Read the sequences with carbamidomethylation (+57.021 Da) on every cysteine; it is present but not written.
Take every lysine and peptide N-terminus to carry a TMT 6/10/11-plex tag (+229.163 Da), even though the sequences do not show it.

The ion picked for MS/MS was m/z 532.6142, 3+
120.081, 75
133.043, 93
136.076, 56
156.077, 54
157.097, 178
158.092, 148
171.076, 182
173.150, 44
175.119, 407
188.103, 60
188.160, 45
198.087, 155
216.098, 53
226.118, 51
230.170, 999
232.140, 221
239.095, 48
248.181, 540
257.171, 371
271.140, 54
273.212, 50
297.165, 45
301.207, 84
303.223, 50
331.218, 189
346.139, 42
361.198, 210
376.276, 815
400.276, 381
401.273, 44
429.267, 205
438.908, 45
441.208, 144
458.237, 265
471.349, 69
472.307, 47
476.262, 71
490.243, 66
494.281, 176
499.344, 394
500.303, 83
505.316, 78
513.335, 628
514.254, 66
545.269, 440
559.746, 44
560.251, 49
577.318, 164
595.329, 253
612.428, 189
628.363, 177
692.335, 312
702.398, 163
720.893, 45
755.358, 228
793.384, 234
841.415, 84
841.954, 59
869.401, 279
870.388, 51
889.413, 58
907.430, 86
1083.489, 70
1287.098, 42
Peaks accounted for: 133.043 imm. C(cam); 136.076 imm. Y; 230.170 intact tag; 257.171 y2++; 303.223 a1+; 331.218 b1+; 376.276 y1+; 494.281 b2+; 513.335 y2+; 577.318 b3-H2O+; 595.329 b3+; 628.363 y3+; 755.358 b4+; 869.401 b5+; 1083.489 b7+
Leading candidate: TYTCNVDHK [99%]
Modified residues: only the fixed ones
Monoisotopic mass: 1594.8179 Da
Precursor mass error: +1.8 ppm
Matched intensity: 41%
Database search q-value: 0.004
Observed mass: 1594.821 Da
Order not shown by the fragments: none

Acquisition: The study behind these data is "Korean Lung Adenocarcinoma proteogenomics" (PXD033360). The sample was sourced from Homo sapiens. The proteins had been digested by trypsin. Instrument used: Q Exactive. Fragmentation used: HCD.